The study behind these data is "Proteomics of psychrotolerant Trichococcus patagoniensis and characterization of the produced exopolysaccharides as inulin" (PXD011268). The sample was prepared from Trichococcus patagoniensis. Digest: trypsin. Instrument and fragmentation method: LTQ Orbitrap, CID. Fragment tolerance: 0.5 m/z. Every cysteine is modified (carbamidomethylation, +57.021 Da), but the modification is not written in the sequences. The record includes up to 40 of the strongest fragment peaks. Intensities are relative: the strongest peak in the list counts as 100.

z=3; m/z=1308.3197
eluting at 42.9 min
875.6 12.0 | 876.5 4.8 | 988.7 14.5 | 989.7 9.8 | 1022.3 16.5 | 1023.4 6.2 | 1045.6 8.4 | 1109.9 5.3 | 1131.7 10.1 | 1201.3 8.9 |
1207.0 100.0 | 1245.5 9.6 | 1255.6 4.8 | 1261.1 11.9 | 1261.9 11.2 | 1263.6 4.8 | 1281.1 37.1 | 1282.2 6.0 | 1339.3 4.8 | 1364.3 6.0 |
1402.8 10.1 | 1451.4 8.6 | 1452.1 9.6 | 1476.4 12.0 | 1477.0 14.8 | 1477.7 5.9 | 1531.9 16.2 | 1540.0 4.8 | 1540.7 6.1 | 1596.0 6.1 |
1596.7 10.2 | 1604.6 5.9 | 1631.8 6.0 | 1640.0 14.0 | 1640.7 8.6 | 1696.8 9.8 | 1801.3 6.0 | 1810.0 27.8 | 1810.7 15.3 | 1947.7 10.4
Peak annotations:
- 1022.3: y10
- 1263.6: y12 +KL
- 875.6: y16++
- 988.7: y18++ +PE
- 1245.5: y23++
- 1281.1: y24++ +A
- 1402.8: y26++ +ED
- 1476.4: y27++ +F
- 1540.7: y28++ +Q
- 1604.6: y29++ +Q
- 1640.0: y30++ +A
- 1207.0: y33+++ +PEL
- 1261.1: y34+++ +Y
- 1947.7: b18
- 1451.4: b26++
- 1631.8: b29++ +PTY
- 1131.7: y31+++ or b30+++
- 1696.8: b30++ or y31++
- 1023.4: y10 isotope
Rank 1: AAYPELAQQFEDASANKLPEGWQDKLPTYEVGSAAK, 90%
Modifications: none; Calculated monoisotopic mass: 3921.9061 Da; Error: +7.9 ppm; Explained intensity: 61%; Bonds covered: 14 of 35; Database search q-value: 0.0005; Measured neutral mass: 3921.937 Da